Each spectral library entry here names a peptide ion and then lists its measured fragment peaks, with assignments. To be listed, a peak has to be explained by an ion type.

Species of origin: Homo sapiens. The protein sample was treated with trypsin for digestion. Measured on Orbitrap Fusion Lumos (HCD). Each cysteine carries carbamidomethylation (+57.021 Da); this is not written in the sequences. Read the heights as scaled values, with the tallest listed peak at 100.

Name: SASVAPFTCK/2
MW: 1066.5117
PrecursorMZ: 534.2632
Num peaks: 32
120.081 19 imm(F)
129.102 14 y1-H2O
131.081 59 a2
141.102 11 int(AP-CO)
147.113 13 y1
159.076 47 b2
159.113 27 int(SV-CO)
169.097 8 int(AP)
171.112 6 int(VA)
187.108 25 int(SV)
217.136 6 int(PF-CO)
221.129 5 int(FT-CO)
228.098 34 b3-H2O
240.135 9 int(ASV-H2O)
245.129 9 int(PF)
246.109 25 b3
249.123 5 int(FT)
258.145 10 int(ASV)
307.144 29 y2
326.660 14 y5^2
327.165 25 b4-H2O
346.178 11 int(PFT)
390.183 5 y3-H2O
408.192 43 y3
506.206 7 int(PFTC)
555.260 14 y4
634.306 11 y5-H2O
652.313 100 y5
705.333 10 y6-H2O
723.351 57 y6
822.420 11 y7
909.450 23 y8
Probability correct: 0.99

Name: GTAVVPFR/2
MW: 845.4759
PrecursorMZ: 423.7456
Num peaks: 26
112.087 9 imm(R-NH3)
120.080 12 imm(F)
131.081 52 a2
141.066 47 b2-H2O
143.118 30 int(AV-CO)
145.097 6 int(TA-CO)
158.092 18 y1-NH3
159.076 30 b2
169.133 11 int(VP-CO)
171.113 17 int(AV)
173.092 6 int(TA)
175.119 69 y1
197.128 6 int(VP)
212.103 65 b3-H2O
217.133 13 int(PF-CO)
230.113 13 b3
245.129 12 int(PF)
305.161 8 y2-NH3
311.170 7 b4-H2O
322.185 6 y2
402.214 45 y3-NH3
419.240 100 y3
501.284 10 y4-NH3
518.309 71 y4
617.377 47 y5
688.416 64 y6
Probability correct: 0.99

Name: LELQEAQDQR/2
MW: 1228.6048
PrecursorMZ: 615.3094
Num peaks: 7
175.119 32 y1
215.138 72 a2
243.134 70 b2
303.177 100 y2
617.303 54 y5
746.339 52 y6
987.483 50 y8
Probability correct: 0.99

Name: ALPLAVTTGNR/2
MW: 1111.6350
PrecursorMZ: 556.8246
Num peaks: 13
157.133 24 a2
175.119 8 y1
183.149 63 int(LP-CO)
185.129 7 b2
211.144 41 int(LP)
282.181 32 b3
447.229 12 y4
464.765 18 y9^2
548.279 36 y5
647.347 44 y6
718.384 100 y7
831.468 39 y8
928.520 39 y9
Probability correct: 0.99